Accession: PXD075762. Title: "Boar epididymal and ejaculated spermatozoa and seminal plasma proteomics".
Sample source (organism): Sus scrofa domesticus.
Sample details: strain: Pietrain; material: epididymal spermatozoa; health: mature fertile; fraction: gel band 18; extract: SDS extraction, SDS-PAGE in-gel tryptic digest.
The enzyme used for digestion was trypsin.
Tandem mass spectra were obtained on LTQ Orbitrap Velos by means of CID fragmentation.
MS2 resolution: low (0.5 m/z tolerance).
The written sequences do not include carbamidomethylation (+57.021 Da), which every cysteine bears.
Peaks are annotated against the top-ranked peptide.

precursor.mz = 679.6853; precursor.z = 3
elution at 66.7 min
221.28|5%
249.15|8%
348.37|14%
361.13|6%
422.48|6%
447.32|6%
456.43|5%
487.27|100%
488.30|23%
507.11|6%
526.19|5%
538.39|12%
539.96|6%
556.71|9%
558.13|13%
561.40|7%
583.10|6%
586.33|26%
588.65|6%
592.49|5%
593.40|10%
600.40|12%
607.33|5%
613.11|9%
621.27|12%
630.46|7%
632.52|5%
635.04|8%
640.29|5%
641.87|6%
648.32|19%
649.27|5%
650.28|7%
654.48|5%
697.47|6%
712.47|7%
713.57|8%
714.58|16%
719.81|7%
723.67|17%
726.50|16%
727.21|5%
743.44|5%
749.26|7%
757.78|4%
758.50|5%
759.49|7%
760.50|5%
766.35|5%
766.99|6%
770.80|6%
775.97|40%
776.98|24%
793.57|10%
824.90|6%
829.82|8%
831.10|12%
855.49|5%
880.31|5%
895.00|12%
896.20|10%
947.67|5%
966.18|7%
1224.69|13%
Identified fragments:
y5: 487.27
b13++: 775.97
y6: 586.33
y5 iso1: 488.30
b12++: 726.50
y7: 714.58
b10: 1224.69
y16++: 895.00
b10++: 613.11
b2: 249.15
y7-NH3: 697.47
b4: 507.11
a2: 221.28
Proposed peptide: TFEEITRAFEVQVPAGSR
P(correct): 90%
Molecular formula: C90H141N25O29
Theoretical neutral mass: 2036.0327 Da
Precursor mass error: +0.7 ppm
Intensity explained: 41%
Protein: Solute carrier family 2, facilitated glucose transporter member 3 (SLC2A3, O62787)
Location: 457-474
Observed mass: 2036.034 Da